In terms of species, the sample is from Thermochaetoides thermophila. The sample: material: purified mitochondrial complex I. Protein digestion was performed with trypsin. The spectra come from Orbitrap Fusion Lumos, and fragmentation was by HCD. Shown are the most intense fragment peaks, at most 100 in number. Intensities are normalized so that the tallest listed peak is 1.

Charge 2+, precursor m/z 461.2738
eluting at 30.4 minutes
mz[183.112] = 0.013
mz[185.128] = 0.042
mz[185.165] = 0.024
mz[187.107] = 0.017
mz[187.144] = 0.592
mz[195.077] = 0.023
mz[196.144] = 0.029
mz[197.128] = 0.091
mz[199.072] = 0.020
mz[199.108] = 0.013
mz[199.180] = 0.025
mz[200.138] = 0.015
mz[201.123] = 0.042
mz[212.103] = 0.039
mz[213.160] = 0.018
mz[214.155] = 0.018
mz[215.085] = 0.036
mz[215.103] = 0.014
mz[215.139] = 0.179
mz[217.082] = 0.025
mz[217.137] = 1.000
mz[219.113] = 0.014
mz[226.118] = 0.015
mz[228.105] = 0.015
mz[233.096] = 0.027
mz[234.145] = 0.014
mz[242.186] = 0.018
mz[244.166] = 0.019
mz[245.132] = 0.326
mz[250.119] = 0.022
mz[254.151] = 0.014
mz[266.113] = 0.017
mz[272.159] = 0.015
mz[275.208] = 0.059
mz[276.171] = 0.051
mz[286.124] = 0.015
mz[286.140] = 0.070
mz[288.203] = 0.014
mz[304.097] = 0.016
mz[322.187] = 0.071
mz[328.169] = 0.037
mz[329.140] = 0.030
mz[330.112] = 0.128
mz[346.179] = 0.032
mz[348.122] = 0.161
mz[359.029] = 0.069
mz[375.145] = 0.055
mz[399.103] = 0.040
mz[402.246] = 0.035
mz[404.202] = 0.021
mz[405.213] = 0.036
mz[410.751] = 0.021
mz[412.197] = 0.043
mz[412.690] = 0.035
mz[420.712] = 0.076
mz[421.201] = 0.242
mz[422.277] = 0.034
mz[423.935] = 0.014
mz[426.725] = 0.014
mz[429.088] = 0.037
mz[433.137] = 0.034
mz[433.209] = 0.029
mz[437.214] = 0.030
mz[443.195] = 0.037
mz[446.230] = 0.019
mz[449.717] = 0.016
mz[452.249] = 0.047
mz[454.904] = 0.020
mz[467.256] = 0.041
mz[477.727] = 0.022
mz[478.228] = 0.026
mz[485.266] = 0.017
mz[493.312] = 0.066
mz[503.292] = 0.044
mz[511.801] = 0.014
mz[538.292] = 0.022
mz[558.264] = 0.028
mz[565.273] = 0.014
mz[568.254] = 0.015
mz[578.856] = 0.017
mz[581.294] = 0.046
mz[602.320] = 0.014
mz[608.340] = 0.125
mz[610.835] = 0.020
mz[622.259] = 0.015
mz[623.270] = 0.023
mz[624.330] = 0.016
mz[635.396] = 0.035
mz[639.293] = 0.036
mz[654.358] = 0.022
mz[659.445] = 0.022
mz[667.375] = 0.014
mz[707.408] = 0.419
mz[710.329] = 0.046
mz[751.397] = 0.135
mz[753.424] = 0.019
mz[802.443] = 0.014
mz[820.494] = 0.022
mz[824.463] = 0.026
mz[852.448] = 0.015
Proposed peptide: TLVDAFKK (0.99)
PTMs: none; Monoisotopic mass: 920.5331 Da; Precursor error: -0.1 ppm; Intensity explained: 29%; Cleavages seen: 6 of 7; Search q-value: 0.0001; From protein: Mmc1 C-terminal domain-containing protein (CTHT_0065250, G0SG69); Residues: 633-640; Species: Chaetomium thermophilum; Order not fixed by the main ion series: none
Interpreted peaks: a2+ (187.144), b2-H2O+ (197.128), b2+ (215.139), y2+ (275.208), VDA internal (286.140), y7++ (410.751), y3+ (422.277), VDAF internal (433.209), y4+ (493.312), y5+ (608.340), y6+ (707.408), y7+ (820.494)
Another precursor seems to contribute: NPAAMDFR, charge 2, m/z 461.22; its peaks: b2+ (212.103), y2+ (322.187), y3+ (437.214), y4+ (568.254), y5+ (639.293), y6+ (710.329)